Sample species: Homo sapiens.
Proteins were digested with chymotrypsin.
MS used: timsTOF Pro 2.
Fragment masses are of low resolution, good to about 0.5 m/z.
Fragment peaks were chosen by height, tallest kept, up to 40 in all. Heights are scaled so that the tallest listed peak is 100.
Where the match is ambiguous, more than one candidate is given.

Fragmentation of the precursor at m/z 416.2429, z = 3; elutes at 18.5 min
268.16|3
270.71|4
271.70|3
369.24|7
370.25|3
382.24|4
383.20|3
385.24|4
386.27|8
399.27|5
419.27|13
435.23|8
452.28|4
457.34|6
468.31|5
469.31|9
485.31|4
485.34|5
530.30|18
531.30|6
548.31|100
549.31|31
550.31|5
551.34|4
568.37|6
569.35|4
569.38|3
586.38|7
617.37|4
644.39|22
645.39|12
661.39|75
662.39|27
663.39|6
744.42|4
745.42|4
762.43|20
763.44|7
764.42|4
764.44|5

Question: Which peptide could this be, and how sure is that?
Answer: KKEVTLERML
Probability correct: 99%
Could also be: none found

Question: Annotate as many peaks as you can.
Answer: 369.24 is b(3)-NH3 | 386.27 is b(3) | 419.27 is y(3) | 468.31 is b(4)-NH3 | 485.34 is b(4) | 530.30 is y(4)-H2O | 548.31 is y(4) | 549.31 is y(4) iso1 | 568.37 is b(5)-H2O | 586.38 is b(5) | 644.39 is y(5)-NH3 | 661.39 is y(5) | 662.39 is y(5) iso1 | 762.43 is y(6) | 763.44 is y(6) iso1

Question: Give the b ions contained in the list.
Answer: b3, b4 and b5.

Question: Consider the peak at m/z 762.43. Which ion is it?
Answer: The signal at m/z 762.43 corresponds to y(6), namely the last 6 residues (TLERML), charge 1+.

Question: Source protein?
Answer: Guanine nucleotide-binding protein G(T) subunit gamma-T1 (GNGT1, P63211), residues 23 to 32.